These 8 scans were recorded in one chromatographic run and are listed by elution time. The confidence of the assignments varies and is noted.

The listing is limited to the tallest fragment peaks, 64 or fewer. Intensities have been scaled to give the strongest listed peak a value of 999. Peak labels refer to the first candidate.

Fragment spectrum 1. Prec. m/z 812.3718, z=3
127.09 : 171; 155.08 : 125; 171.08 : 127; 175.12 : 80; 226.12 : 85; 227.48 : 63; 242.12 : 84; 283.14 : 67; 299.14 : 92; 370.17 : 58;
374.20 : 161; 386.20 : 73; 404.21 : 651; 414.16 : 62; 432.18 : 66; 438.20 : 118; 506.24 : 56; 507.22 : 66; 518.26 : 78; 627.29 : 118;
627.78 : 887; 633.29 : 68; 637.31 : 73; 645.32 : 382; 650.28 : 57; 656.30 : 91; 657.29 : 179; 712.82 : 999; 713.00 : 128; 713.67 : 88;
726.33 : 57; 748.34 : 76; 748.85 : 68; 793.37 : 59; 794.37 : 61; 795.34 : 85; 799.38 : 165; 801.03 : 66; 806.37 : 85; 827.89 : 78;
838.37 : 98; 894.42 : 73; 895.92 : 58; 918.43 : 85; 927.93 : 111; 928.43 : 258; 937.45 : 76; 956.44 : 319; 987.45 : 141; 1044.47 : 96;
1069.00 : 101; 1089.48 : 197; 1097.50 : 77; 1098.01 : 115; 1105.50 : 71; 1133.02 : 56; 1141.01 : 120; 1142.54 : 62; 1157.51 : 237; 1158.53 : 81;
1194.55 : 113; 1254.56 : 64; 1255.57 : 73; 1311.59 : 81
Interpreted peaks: 404.21 is y4 | 645.32 is y7 +P[+15.9949]GA | 918.43 is y10 +SGE | 1089.48 is y12 +GN | 799.38 is y17 2+ | 827.89 is y18 2+ +G | 927.93 is y20 2+ +P[+15.9949]S | 956.44 is y21 2+ +G | 1069.00 is y23 2+ +PQ | 1097.50 is y24 2+ +G | 1141.01 is y25 2+ +S | 793.37 is y26 3+ +P | 155.08 is b2 +GP | 242.12 is b3 +S | 299.14 is b4 +G | 838.37 is b10 | 1105.50 is b13 +PP[+15.9949]G | 895.92 is b20 2+ | 386.20 is y4-H2O | 506.24 is b6-H2O | 507.22 is b6-NH3 | 794.37 is b18-NH3 2+ | 127.09 is a2 | 806.37 is precursor-H2O 3+ | 283.14 is GPQ internal | 370.17 is SGPQ internal
ID: GPSGPQGP[+15.9949]SGPP[+15.9949]GP[+15.9949]KGNSGEP[+15.9949]GAP[+15.9949]GSK (25%) / GPSGPQGP[+15.9949]SGP[+15.9949]P[+15.9949]GPKGNSGEP[+15.9949]GAP[+15.9949]GSK (10%)

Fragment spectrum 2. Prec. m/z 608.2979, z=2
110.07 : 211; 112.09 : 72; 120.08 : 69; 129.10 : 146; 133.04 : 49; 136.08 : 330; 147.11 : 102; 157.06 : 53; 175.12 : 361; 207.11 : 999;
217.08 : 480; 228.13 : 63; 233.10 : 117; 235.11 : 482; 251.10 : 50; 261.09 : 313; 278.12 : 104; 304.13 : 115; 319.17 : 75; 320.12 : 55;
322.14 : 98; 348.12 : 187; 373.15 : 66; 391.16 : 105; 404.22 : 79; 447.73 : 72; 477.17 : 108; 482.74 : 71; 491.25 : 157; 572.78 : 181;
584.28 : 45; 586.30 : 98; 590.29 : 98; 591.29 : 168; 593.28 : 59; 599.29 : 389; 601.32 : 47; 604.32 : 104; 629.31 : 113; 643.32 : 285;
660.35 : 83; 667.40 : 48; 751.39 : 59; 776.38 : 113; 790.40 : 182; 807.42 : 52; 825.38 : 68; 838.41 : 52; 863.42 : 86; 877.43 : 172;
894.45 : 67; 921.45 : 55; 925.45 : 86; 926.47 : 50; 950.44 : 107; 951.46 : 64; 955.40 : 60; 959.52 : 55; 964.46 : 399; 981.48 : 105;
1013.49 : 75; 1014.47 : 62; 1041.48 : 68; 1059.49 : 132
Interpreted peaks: 175.12 is y1 +R | 319.17 is y3 +GS | 660.35 is y7 | 807.42 is y8 +F | 404.22 is y8 2+ | 894.45 is y9 +S | 447.73 is y9 2+ | 981.48 is y10 +S | 491.25 is y10 2+ | 572.78 is y11 2+ +Y | 235.11 is b2 +AY | 322.14 is b3 +S | 1041.48 is b11 | 586.30 is y6-NH3 | 643.32 is y7-NH3 | 790.40 is y8-NH3 | 877.43 is y9-NH3 | 964.46 is y10-NH3 | 482.74 is y10-NH3 2+ | 304.13 is b3-H2O | 391.16 is b4-H2O | 207.11 is a2 | 599.29 is precursor-H2O 2+ | 251.10 is YS internal | 112.09 is immonium R-NH3 | 120.08 is immonium F | 136.08 is immonium Y
ID: AYSSFGGGR[+14.0157]GSR (85%)
Calculated mass: 1214.5792 Da
Bonds covered: 7 of 11

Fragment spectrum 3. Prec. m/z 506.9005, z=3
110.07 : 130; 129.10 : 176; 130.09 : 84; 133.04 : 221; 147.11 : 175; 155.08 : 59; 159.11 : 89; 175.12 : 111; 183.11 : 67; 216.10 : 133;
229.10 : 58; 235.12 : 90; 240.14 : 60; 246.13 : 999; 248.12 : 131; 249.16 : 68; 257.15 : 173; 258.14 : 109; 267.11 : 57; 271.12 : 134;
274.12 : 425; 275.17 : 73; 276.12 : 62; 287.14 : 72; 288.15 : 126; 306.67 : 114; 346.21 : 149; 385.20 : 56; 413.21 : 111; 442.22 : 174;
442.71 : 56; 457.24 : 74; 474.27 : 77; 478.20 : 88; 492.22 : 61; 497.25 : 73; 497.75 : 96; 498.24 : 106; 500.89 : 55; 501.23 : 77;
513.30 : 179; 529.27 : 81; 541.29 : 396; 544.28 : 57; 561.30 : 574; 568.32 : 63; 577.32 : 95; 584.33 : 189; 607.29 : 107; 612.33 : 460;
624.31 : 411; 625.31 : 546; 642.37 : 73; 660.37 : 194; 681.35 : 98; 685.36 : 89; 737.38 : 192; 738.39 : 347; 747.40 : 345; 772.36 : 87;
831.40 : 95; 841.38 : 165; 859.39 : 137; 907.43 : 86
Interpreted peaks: 147.11 is y1 +K | 385.20 is y6 2+ | 492.22 is b4 | 129.10 is y1-H2O | 130.09 is y1-NH3 | 500.89 is precursor-H2O 3+ | 501.23 is precursor-NH3 3+ | 110.07 is immonium H
ID: KN[-17.0265]HEEEMKEFSK (25%) / TSRM[+15.9949]WC[+57.0215]TQSFAK (25%)

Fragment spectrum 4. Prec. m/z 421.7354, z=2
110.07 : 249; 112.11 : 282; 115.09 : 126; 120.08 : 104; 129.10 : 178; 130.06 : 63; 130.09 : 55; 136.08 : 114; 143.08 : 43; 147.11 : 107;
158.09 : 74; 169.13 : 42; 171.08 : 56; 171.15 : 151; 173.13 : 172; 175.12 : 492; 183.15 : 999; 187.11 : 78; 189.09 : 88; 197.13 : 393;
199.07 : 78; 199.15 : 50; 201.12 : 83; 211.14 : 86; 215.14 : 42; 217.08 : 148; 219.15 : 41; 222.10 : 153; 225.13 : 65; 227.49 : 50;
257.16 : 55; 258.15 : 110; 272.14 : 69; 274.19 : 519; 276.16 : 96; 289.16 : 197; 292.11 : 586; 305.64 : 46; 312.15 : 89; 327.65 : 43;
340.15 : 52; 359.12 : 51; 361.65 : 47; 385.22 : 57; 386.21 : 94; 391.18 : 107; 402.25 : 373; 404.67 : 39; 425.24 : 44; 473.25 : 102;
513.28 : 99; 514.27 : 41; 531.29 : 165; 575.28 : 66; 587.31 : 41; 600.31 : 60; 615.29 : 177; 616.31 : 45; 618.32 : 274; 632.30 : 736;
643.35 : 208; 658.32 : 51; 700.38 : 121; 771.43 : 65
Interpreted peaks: 147.11 is y1 +K | 276.16 is y2 +E | 391.18 is y3 +D | 587.31 is y5 +T[-18.0106]I | 700.38 is y6 +L | 771.43 is y7 +A | 386.21 is y7 2+ | 143.08 is b2 +AA | 129.10 is y1-H2O | 130.09 is y1-NH3 | 258.15 is y2-H2O | 115.09 is a2
ID: AALT[-18.0106]IDEK (35%) / AALTID[-18.0106]EK (5%)

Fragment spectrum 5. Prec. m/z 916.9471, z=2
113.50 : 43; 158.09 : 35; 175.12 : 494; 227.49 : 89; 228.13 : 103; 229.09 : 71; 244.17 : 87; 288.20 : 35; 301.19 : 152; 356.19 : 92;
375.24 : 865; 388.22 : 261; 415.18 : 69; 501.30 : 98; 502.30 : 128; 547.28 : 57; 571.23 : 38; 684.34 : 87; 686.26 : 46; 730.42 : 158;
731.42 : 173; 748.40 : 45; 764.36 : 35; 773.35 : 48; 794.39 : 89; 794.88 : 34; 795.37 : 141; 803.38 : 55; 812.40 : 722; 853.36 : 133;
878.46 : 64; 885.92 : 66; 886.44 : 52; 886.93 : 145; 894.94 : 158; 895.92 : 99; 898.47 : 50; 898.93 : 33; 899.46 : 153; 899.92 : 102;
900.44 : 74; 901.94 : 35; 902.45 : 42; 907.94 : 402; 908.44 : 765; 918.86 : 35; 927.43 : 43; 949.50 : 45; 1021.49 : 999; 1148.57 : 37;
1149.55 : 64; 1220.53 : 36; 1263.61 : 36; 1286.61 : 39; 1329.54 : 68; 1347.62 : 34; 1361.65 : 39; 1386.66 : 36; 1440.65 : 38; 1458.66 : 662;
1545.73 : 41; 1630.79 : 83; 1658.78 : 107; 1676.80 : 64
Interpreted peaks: 175.12 is y1 +R | 288.20 is y2 +L | 375.24 is y3 +S | 547.28 is y5 +GD | 684.34 is y6 +H | 812.40 is y7 +Q | 803.38 is y14 2+ | 228.13 is b2 +VQ | 356.19 is b3 +Q | 1021.49 is b9 | 1149.55 is b10 +Q | 1286.61 is b11 +H | 1458.66 is b13 +GD | 773.35 is b14 2+ +S | 1658.78 is b15 +L | 158.09 is y1-NH3 | 794.39 is y7-H2O | 795.37 is y7-NH3 | 794.88 is y14-NH3 2+ | 1440.65 is b13-H2O | 907.94 is precursor-H2O 2+ | 908.44 is precursor-NH3 2+
ID: VQQLQTSVDQHGDSLR, carrying a sodium ion in place of a proton (+21.982 Da) at an undetermined site (90%)
Protein: KRT4 protein (KRT4, A4IFP2)
Species: Bos taurus

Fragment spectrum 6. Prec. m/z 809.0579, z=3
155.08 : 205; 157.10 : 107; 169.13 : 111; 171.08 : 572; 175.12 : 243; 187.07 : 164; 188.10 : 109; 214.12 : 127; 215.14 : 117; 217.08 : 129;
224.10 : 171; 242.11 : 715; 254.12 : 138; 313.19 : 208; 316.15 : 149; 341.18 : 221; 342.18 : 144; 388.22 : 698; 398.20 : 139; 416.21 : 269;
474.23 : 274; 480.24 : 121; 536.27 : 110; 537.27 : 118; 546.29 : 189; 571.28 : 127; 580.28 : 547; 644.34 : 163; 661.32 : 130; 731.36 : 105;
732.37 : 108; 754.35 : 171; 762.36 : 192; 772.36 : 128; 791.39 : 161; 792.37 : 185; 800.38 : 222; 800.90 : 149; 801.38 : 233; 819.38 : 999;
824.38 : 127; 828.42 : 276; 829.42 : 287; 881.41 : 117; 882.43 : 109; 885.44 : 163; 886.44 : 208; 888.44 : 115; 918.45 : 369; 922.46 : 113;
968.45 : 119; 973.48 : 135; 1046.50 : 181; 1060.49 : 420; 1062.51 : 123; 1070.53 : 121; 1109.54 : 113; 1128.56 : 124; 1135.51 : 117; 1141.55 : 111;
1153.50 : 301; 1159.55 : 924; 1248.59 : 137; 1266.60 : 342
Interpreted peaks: 388.22 is y4 | 546.29 is y6 +GT | 661.32 is y7 +D | 762.36 is y8 +T | 819.38 is y9 +G | 918.45 is y10 +V | 1046.50 is y12 +GA | 1159.55 is y13 +P[+15.9949] | 580.28 is y13 2+ | 801.38 is y18 2+ | 187.07 is b2 +GE | 824.38 is b9 | 881.41 is b10 +G | 1153.50 is b13 +SQG | 1266.60 is b14 +L | 1141.55 is y13-H2O | 571.28 is y13-H2O 2+ | 1135.51 is b13-H2O | 1248.59 is b14-H2O | 155.08 is GP internal | 157.10 is VG internal | 171.08 is P[+15.9949]G internal | 242.11 is P[+15.9949]GA internal | 341.18 is GLP[+15.9949]G internal | 398.20 is P[+15.9949]GAVG internal | 480.24 is PP[+15.9949]GP[+15.9949]V internal | 537.27 is PP[+15.9949]GP[+15.9949]VG internal
ID: GETGPP[+15.9949]GP[+15.9949]VGSQGLP[+15.9949]GAVGTDGTP[+15.9949]GAK (20%) / GETGP[+15.9949]P[+15.9949]GPVGSQGLP[+15.9949]GAVGTDGTP[+15.9949]GAK (15%)

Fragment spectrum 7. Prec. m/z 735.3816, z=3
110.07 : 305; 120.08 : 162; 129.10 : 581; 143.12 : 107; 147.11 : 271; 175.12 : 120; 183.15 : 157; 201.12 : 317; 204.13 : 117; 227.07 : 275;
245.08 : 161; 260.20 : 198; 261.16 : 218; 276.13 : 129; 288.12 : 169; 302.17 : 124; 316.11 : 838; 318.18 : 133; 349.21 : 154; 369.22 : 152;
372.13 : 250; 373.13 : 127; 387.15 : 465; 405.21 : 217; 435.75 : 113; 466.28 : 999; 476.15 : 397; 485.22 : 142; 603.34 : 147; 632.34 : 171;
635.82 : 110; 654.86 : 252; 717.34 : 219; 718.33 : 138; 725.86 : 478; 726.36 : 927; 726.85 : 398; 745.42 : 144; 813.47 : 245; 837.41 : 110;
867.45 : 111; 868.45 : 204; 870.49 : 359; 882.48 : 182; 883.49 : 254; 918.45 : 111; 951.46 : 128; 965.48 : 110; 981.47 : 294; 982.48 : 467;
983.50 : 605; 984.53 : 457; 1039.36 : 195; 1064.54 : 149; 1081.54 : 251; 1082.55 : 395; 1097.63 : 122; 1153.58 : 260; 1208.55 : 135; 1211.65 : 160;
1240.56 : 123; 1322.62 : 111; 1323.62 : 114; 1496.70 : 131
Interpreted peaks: 175.12 is y1 +R | 369.22 is y3 +PP | 466.28 is y4 +P | 603.34 is y5 +H | 302.17 is y5 2+ | 813.47 is y7 +PI | 870.49 is y8 +G | 435.75 is y8 2+ | 981.47 is y19 2+ | 110.07 is immonium H
ID: KLASQGDSMSSQLGPIHPPPR with an M+1 precursor (90%)
Calculated mass: 2202.1215 Da
Bonds covered: 7 of 20
Protein: Far upstream element-binding protein 2 (KHSRP, A0A3Q1NE05)
Species: Bos taurus

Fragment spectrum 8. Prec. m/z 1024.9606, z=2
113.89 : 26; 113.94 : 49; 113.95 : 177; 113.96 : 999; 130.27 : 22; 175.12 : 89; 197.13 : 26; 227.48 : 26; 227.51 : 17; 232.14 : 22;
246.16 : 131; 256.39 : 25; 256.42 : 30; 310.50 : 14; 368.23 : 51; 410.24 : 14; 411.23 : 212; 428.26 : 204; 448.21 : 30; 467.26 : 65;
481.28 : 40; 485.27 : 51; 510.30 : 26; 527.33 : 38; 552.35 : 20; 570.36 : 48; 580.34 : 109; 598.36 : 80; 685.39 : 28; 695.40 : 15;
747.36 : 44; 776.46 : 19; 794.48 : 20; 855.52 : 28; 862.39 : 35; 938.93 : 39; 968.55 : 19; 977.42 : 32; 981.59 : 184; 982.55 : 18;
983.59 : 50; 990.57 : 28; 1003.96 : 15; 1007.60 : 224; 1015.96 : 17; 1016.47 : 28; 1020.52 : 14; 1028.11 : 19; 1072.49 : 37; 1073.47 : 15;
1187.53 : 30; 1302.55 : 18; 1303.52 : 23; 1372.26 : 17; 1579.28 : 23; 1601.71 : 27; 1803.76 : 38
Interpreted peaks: 175.12 is y1 +R | 246.16 is y2 +A | 448.21 is y4 +SD | 747.36 is y7 +LAD | 862.39 is y8 +D | 977.42 is y9 +D | 938.93 is y17 2+ | 1072.49 is b10 | 1187.53 is b11 +D | 1302.55 is b12 +D | 1601.71 is b15 +LAD | 1803.76 is b17 +SD | 1015.96 is precursor-H2O 2+ | 1016.47 is precursor-H2O 2+ isotope
ID: GDRSEELAVN[+0.9840]DDLADSDAR (75%)

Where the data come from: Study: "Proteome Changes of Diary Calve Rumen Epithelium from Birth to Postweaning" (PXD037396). The sample was taken from Bos taurus. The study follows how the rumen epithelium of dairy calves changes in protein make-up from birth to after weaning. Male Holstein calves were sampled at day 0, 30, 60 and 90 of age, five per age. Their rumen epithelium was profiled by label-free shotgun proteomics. Recorded for this sample: strain: Holstein; material: rumen epithelium. The peptides come from proteins digested with trypsin. Mass spectrometer: Q Exactive HF. Fragmentation method: HCD.